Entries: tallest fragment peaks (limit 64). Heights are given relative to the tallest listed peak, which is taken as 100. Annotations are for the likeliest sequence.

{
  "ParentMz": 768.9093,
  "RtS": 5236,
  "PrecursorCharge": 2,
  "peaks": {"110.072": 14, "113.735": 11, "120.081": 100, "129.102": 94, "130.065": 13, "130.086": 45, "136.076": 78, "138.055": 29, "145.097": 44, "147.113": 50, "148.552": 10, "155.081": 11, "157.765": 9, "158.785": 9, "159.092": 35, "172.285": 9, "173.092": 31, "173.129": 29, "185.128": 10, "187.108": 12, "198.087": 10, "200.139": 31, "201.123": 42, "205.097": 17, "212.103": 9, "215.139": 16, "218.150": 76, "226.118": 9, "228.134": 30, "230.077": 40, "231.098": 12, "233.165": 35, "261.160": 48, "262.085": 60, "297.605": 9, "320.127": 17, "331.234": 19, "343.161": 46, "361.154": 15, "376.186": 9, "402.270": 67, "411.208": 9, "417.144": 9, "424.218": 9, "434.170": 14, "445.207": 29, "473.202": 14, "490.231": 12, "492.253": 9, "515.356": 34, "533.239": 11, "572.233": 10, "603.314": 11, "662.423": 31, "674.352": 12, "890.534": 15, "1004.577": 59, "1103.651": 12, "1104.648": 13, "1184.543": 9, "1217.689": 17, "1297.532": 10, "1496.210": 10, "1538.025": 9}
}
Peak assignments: 147.113 y1 +K | 218.150 y2 +A | 331.234 y3 +I | 402.270 y4 +A | 515.356 y5 +L | 662.423 y6 +F | 890.534 y8 +DI | 1004.577 y9 +N | 1103.651 y10 +V | 1217.689 y11 +N | 173.092 b2 +TA | 320.127 b3 +M(ox) | 434.170 b4 +N | 533.239 b5 +V | 129.102 y1-H2O | 130.086 y1-NH3 | 200.139 y2-H2O | 201.123 y2-NH3 | 674.352 y12-NH3++ | 155.081 b2-H2O | 417.144 b4-NH3 | 145.097 a2 | 185.128 internal-LA | 230.077 internal-ND | 233.165 internal-IF-CO | 261.160 internal-IF | 262.085 internal-M(ox)N | 343.161 internal-NDI | 361.154 internal-M(ox)NV | 376.186 internal-DIF | 490.231 internal-NDIF | 120.081 immonium F | 1104.648 y10 13C
Candidate: TAM(ox)NVNDIFLAIAK
Probability correct: 0.99
Modifications: oxidation on M3
Theoretical neutral mass: 1535.8018 Da
Matched intensity: 69%
Neutral mass: 1535.804 Da

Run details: The peptides result from digestion with trypsin. Data acquired on Q Exactive.